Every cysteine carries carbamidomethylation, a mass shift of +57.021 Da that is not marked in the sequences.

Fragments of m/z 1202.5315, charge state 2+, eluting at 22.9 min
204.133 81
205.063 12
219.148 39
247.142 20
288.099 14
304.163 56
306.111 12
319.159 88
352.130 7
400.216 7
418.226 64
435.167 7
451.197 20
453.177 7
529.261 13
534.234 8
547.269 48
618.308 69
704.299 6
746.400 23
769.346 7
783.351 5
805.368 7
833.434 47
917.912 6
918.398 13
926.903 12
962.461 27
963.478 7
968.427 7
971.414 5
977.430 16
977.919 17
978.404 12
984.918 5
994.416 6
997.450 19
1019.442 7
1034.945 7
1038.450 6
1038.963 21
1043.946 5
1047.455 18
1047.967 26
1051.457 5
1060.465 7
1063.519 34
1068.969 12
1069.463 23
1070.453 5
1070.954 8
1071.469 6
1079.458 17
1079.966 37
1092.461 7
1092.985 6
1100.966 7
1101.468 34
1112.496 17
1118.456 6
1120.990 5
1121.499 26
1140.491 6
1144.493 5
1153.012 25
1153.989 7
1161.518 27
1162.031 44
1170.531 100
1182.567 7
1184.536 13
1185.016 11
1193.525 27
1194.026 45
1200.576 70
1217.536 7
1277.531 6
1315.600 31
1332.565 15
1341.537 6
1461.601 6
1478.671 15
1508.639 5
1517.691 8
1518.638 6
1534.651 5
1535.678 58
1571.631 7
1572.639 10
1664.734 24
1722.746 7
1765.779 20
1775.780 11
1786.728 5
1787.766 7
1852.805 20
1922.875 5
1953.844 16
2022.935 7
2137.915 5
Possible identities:
  VFGM(+15.99)TSTEGYDHTESKAEVDGK	secure
Modified residues: oxidation on M4; Chemical formula: C101H154N26O40S; Precursor mass error: -2.2 ppm; Organism: Phaeodactylum tricornutum; Observed mass: 2403.048 Da; Order not fixed by the main ion series: V1-F2, G21-K22
Ion assignments: 1170.53 [precursor-CH4SO++] | 319.16 [y3] | 204.13 [y2] | 1200.58 [y11] | 618.31 [y6] | 418.23 [y4] | 1535.68 [y14] | 304.16 [b3] | 547.27 [y5] | 833.43 [y8] | 1194.03 [precursor-NH3++] | 219.15 [a2] | 1079.97 [y20++ M+1] | 1063.52 [y10] | 1315.60 [y12] | 962.46 [y9] | 1193.53 [precursor-H2O++] | 1664.73 [y15] | 746.40 [y7] | 451.20 [b4] | 1765.78 [y16] | 247.14 [b2] | 1852.81 [y17] | 1047.46 [y20-CH4SO++] | 1079.46 [y20++] | 1953.84 [y18] | 977.43 [y18++] | 1478.67 [y13] | 288.10 [int GM(+15.99)T-H2O] | 529.26 [y5-H2O] | 918.40 [y17-NH3++] | 926.90 [y17++] | 205.06 [int GM(+15.99)] | 306.11 [int GM(+15.99)T] | 1572.64 [b14 M+1] | 1070.95 [y20-NH3++] | 534.23 [b5-H2O] | 1517.69 [y14-H2O] | 968.43 [y18-H2O++] | 1100.97 [b20++] | 1182.57 [y11-H2O] | 1571.63 [b14] | 1034.95 [b19-NH3++] | 805.37 [b8-CH4SO] | 1092.46 [b20-NH3++] | 1722.75 [b16-CH4SO] | 453.18 [int FGM(+15.99)T] | 352.13 [int FGM(+15.99)] | 400.22 [y4-H2O] | 917.91 [y17-H2O++] | 1518.64 [y14-NH3] | 1341.54 [b12] | 1277.53 [b12-CH4SO] | 984.92 [b18-H2O++] | 1070.45 [y20-H2O++] | 1786.73 [b16] | 1144.49 [y21-NH3++]

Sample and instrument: Species: Phaeodactylum tricornutum. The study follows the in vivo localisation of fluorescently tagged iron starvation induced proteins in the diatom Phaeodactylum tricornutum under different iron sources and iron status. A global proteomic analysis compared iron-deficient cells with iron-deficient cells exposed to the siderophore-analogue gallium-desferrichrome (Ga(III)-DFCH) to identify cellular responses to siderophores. Proteins were cut into peptides with trypsin. The data come from Q Exactive Plus.